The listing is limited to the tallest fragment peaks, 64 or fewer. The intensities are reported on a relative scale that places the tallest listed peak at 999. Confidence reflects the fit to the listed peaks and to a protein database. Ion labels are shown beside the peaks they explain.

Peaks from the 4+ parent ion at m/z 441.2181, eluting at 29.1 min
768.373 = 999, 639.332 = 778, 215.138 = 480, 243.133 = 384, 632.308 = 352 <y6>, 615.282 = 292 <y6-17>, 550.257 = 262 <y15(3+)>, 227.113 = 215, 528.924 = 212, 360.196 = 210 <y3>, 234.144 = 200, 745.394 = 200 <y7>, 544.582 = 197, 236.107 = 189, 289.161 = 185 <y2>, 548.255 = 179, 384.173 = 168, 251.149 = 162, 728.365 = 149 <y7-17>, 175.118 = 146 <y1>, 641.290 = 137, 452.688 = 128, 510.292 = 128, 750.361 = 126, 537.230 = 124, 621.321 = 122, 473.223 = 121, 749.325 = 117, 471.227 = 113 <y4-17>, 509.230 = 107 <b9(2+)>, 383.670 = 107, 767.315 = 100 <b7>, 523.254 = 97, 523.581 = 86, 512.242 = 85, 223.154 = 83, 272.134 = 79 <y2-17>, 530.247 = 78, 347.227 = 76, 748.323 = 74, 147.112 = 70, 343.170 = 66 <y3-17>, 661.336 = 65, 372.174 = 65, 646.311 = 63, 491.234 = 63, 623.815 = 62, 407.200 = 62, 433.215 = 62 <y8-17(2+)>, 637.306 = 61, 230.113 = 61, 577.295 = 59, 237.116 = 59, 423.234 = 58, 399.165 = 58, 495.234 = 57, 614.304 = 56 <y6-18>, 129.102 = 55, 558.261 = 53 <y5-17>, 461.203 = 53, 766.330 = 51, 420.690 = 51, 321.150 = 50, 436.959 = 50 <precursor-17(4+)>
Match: LN(-17.03)SHM(+15.99)NALHLGSQANR
Confidence: unlikely
Alternatives: LNSHM(+15.99)N(-17.03)ALHLGSQANR (unlikely); LNSHM(+15.99)NALHLGSQ(-17.03)ANR (unlikely)

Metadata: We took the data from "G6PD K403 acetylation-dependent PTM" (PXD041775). Material from Homo sapiens was analysed. Enzyme used for proteolysis: trypsin. Fragment spectra were generated by HCD and measured on Q Exactive.